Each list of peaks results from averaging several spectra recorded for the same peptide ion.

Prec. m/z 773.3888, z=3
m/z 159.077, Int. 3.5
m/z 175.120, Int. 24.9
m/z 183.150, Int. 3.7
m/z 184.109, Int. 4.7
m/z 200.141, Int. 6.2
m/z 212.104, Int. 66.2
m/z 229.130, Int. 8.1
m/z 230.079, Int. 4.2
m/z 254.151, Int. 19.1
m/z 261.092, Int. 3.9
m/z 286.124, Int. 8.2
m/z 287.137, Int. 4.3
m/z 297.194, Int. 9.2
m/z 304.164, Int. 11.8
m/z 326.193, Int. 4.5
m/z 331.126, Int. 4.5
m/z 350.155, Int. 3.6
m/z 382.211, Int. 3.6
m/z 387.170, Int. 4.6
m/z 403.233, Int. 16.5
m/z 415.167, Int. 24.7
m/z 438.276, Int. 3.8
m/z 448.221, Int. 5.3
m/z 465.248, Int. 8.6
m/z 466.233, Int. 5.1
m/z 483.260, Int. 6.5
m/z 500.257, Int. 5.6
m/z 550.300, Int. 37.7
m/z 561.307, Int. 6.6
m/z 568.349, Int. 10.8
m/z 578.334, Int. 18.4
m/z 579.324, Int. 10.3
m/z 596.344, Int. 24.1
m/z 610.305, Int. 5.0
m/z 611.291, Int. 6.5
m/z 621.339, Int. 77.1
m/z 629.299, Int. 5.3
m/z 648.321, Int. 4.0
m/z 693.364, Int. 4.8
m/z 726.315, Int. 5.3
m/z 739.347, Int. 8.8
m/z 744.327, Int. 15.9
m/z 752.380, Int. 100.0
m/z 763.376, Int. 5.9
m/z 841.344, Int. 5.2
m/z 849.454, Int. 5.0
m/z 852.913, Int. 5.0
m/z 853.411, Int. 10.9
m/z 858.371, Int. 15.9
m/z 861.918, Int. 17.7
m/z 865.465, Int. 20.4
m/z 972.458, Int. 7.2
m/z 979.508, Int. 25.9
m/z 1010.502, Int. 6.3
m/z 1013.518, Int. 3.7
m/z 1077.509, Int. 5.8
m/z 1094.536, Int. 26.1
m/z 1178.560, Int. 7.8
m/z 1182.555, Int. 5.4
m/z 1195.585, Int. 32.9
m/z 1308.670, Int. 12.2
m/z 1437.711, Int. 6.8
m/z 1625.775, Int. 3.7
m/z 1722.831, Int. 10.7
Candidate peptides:
1. GTLPNIPGMELTDNLMAFVER (confident)
PTMs: none | Chemical formula: C101H164N26O32S2 | Matched intensity: 82% | Backbone bonds with an ion: 16 of 20
Ions assigned:
175.12 → y1
304.16 → y2
403.23 → y3
550.30 → y4
621.34 → y5
752.38 → y6
865.47 → y7
979.51 → y8
1094.54 → y9
1195.59 → y10
1308.67 → y11
1437.71 → y12
1625.78 → y14
1722.83 → y15
861.92 → y15^2
159.08 → b2
483.26 → b5
596.34 → b6
1010.50 → b10
287.14 → y2-17
1077.51 → y9-17
1178.56 → y10-17
852.91 → y15-18^2
853.41 → y15-17^2
254.15 → b3-18
465.25 → b5-18
466.23 → b5-17
578.33 → b6-18
568.35 → a6
184.11 → PN-28 internal
212.10 → PN internal
230.08 → DN internal
261.09 → ME internal
286.12 → PGM internal
331.13 → TDN internal
350.16 → MAF internal
382.21 → NIPG internal
415.17 → PGME internal
438.28 → LPNI internal
610.31 → PNIPGM internal
629.30 → PGMELT internal

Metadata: Derived from Escherichia coli. Method used for fragmentation: HCD.